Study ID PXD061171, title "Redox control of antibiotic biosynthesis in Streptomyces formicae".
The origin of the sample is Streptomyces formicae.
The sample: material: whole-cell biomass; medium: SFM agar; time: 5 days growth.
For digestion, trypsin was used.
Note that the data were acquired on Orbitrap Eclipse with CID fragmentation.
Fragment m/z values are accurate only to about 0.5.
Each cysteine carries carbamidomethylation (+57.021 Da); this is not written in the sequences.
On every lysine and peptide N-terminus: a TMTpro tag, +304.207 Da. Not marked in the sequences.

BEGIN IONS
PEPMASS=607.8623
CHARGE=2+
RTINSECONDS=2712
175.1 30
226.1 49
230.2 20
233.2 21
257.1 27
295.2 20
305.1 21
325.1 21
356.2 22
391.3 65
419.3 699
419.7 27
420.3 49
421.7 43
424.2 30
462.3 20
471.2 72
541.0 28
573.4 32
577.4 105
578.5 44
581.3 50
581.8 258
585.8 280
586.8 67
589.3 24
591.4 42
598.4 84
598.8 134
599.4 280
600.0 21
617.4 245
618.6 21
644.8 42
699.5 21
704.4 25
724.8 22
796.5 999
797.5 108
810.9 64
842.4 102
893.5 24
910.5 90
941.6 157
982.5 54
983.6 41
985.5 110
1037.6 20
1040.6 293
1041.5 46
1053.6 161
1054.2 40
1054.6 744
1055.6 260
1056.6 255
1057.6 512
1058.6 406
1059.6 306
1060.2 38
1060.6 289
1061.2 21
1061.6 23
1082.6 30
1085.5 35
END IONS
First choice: NPTPQVVR
How sure: confident, 99%
Next best: none
Formula: C47[13C]7H92N14[15N]2O15; Monoisotopic mass: 1213.7104 Da; Error: -0.3 ppm; Matched intensity: 37%; Source protein: Regulatory protein (KY5_0675, A0A291Q2E2); Taxon: Streptomyces formicae; Neutral mass: 1213.710 Da
Annotated peaks:
ion	m/z
y1	175.1
y2-NH3	257.1
y3-NH3	356.2
a1	391.3
b1	419.3
y5-NH3	581.3
a3	589.3
y5	598.4
precursor-H2O^2	598.8
b3	617.4
y6	699.5
y7	796.5
y7 13C	797.5
b5	842.4
b6	941.6
b7	1040.6
b7 13C	1041.5